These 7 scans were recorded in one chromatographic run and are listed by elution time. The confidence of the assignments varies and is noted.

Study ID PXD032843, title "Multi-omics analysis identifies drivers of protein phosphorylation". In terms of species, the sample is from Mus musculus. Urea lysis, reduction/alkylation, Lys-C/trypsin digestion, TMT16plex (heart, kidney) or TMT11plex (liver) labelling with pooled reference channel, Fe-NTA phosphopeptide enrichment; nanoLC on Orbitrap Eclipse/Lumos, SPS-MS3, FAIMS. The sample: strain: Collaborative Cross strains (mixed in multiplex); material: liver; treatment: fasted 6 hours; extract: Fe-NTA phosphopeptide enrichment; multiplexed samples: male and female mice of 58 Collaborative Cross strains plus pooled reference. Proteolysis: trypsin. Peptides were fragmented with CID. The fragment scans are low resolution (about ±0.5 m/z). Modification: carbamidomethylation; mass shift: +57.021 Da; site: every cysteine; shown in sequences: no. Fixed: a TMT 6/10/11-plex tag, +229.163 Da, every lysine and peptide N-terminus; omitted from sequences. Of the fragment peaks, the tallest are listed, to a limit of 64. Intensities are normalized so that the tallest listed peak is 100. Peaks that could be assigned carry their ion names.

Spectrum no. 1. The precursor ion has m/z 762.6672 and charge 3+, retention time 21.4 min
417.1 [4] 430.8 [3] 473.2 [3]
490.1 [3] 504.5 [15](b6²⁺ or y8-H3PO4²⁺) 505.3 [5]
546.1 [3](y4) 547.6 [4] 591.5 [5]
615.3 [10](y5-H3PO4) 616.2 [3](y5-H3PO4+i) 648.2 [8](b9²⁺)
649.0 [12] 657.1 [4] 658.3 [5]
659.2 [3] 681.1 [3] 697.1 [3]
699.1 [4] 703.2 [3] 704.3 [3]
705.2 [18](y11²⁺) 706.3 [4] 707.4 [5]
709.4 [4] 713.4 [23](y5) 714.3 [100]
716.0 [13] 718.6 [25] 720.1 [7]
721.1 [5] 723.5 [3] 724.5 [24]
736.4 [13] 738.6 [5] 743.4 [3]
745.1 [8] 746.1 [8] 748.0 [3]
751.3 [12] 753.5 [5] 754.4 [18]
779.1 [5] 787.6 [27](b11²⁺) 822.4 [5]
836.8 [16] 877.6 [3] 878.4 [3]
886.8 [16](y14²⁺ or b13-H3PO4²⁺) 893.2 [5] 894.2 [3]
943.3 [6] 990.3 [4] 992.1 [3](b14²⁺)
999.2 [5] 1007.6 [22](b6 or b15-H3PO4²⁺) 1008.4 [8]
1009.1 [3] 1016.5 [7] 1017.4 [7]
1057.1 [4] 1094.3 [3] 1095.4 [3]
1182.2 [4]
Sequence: RQNYSESSNYDS(+79.97)ELER [95%]
Precursor mass error: -0.1 ppm
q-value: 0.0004
Precursor neutral mass: 2284.980 Da

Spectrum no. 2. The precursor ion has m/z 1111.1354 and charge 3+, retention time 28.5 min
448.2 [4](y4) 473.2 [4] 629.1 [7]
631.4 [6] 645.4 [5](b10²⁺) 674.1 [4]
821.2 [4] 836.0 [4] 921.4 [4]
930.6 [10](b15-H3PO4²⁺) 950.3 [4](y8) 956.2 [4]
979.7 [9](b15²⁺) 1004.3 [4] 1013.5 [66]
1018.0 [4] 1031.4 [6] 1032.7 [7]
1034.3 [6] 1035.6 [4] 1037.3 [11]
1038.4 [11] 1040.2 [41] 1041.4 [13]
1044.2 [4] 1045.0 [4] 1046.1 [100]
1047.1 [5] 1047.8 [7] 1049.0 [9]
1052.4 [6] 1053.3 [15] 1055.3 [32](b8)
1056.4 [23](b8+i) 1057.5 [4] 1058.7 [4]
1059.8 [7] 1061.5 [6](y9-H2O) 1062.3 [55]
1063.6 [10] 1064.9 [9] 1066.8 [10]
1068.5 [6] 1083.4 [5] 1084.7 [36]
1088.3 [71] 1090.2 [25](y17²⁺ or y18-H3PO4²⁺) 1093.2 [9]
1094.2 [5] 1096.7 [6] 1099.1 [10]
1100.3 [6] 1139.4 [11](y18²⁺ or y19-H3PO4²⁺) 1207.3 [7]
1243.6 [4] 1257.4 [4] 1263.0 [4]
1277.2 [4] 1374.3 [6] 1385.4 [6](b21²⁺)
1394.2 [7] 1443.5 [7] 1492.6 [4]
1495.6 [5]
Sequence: IQQQAGTVPHS(+79.97)QEEDS(+79.97)QEEEEDVSSR [85%]
Precursor mass error: +2.3 ppm
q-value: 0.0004
Precursor neutral mass: 3330.384 Da

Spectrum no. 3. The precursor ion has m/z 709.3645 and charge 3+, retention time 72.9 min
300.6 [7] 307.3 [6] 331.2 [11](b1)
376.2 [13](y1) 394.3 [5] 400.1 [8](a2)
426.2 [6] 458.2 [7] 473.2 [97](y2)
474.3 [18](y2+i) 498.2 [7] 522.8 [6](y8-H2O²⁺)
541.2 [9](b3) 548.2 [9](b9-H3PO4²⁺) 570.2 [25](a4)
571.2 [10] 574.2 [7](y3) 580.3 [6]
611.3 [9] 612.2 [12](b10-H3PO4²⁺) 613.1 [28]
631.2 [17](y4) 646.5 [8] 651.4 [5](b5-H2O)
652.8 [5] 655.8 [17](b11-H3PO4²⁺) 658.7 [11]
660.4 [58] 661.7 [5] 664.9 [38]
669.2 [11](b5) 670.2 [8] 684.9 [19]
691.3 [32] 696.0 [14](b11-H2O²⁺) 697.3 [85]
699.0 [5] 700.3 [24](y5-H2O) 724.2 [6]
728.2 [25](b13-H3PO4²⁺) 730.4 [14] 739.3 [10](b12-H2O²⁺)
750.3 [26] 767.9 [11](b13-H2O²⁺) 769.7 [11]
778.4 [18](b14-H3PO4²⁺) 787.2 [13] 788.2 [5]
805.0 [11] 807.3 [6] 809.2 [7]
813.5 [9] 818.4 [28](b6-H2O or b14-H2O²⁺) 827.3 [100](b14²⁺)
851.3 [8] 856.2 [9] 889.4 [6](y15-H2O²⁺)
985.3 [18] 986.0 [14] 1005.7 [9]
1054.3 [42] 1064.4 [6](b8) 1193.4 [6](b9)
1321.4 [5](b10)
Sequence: TPLGAS(+79.97)LDEQSSGTPK [70%]; alternatively T(+79.97)PLGASLDEQSSGTPK [25%]
Precursor neutral mass: 2125.072 Da

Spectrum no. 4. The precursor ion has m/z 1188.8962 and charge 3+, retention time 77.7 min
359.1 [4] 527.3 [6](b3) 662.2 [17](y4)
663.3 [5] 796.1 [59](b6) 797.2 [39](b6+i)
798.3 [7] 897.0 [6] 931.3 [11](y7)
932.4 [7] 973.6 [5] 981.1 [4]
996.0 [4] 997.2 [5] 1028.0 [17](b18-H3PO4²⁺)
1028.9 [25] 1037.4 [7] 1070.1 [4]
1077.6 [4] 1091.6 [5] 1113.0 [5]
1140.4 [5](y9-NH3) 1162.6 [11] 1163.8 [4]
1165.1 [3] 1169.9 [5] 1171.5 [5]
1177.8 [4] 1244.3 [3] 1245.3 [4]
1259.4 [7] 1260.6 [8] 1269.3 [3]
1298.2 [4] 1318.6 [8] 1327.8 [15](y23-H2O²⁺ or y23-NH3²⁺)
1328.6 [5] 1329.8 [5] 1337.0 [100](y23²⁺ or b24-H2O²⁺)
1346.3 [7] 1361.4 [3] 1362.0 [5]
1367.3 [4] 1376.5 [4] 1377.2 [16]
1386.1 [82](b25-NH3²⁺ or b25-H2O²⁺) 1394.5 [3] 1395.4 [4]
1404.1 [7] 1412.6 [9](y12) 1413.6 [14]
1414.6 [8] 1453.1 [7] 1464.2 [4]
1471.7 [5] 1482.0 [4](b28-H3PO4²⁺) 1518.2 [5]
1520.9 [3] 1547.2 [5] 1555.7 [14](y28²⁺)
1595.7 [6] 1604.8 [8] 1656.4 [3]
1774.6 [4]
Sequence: EPAPGDPGCGPEELRPPS(+79.97)PASPEGPDTGQK [95%]
Precursor mass error: +0.6 ppm
Precursor neutral mass: 3563.667 Da

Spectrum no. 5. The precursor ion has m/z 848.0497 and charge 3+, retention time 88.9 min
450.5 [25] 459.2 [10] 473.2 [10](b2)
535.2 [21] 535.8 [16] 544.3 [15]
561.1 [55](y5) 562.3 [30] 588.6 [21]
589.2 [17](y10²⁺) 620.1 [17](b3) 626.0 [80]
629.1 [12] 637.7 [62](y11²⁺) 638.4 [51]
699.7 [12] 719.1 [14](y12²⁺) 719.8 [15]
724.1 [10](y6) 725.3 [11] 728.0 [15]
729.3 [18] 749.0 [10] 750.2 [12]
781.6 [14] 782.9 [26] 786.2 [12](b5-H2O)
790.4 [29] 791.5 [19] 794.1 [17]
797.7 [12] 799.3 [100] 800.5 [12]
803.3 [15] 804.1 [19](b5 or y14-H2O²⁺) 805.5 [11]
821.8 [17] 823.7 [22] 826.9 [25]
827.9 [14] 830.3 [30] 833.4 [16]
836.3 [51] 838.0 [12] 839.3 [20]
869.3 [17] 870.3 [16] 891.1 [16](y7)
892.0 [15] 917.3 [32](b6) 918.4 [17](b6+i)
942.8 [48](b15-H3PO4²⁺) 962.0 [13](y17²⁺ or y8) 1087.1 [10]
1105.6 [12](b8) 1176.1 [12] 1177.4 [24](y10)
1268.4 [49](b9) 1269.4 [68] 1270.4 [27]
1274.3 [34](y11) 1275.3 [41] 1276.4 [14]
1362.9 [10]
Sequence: ENFPSISTYPQSAS(+79.97)YPSSDR [60%]; alternatively ENFPSISTYPQS(+79.97)ASYPSSDR [35%]
Precursor neutral mass: 2541.127 Da

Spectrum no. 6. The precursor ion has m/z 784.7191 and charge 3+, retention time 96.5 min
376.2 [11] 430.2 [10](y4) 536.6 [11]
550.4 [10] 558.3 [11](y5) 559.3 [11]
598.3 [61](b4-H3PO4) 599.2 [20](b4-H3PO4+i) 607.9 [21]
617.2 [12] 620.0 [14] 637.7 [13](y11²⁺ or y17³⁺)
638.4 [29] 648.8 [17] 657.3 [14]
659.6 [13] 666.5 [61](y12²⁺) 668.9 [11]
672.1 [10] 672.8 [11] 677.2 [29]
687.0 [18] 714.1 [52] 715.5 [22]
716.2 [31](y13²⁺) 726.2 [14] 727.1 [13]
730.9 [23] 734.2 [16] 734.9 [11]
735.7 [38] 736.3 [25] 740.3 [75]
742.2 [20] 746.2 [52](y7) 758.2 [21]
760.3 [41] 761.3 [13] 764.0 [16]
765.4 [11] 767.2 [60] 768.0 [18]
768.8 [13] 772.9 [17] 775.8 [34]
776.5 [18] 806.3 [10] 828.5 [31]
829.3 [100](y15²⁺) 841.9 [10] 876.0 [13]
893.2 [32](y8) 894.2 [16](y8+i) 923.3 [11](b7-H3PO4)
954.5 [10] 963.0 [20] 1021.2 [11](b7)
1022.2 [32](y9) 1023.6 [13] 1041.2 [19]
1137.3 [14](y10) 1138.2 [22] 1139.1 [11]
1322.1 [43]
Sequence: LVSS(+79.97)PEVGHDEFSTQALAR [75%]; alternatively LVS(+79.97)SPEVGHDEFSTQALAR [25%]
Precursor neutral mass: 2351.135 Da

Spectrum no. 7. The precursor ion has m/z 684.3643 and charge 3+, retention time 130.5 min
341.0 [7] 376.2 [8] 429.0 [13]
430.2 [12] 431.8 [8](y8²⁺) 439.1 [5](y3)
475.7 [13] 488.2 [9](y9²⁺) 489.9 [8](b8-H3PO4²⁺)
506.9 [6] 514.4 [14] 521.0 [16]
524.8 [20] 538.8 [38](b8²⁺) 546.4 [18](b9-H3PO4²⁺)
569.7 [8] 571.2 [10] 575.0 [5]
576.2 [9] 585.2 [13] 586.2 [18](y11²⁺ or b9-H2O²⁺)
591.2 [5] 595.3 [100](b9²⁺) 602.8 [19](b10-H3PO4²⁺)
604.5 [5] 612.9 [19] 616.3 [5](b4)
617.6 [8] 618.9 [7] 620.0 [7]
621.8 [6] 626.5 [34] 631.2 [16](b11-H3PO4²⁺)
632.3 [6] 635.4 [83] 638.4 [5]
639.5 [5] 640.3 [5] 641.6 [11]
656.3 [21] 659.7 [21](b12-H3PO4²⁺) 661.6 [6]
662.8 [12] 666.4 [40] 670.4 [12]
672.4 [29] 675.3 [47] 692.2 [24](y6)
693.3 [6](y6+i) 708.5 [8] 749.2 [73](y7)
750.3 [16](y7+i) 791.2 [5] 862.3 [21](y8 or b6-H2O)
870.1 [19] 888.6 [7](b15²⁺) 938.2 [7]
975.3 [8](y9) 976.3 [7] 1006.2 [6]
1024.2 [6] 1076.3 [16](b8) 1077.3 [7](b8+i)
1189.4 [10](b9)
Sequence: TIGDS(+79.97)PPVLLGGPVYTR [98%]
Precursor mass error: +0.4 ppm
Precursor neutral mass: 2050.071 Da